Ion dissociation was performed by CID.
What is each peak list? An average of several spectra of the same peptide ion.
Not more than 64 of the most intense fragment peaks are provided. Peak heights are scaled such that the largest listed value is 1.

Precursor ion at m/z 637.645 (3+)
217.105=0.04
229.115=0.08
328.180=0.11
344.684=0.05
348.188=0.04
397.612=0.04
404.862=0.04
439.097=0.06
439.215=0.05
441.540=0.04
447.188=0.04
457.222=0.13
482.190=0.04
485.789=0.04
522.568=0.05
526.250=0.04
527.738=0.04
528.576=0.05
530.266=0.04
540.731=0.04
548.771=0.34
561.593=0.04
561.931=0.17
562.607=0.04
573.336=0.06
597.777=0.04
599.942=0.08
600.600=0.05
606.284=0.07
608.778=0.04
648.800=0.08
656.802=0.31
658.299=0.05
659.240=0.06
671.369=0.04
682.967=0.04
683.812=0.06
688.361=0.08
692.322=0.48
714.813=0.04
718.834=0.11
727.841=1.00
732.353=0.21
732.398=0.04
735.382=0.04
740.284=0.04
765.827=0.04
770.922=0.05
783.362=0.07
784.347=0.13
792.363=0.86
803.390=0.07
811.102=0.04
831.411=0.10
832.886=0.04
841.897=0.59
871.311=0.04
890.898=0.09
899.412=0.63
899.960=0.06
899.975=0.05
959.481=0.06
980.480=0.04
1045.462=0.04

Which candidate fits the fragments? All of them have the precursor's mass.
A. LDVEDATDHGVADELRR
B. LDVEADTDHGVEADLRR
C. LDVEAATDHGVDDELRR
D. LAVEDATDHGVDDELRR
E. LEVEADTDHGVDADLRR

LDVEAATDHGVDDELRR, candidate C.

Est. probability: 99%
Fragment matches: b2 229.12; b3 328.18; y5(2+) 344.68; b4-H2O 439.22; b4 457.22; y14(3+) 528.58; y9(2+) 548.77; y15(3+) 561.59; y4 573.34; y10-NH3(2+) 597.78; y16(3+) 599.94; y10(2+) 606.28; y11(2+) 656.80; y12-NH3(2+) 683.81; y5 688.36; y12(2+) 692.32; y13-H2O(2+) 718.83; y13(2+) 727.84; y14-H2O(2+) 783.36; y14(2+) 792.36; y6 803.39; y15-H2O(2+) 832.89; y15(2+) 841.90; y16-NH3(2+) 890.90; y16(2+) 899.41; y8 959.48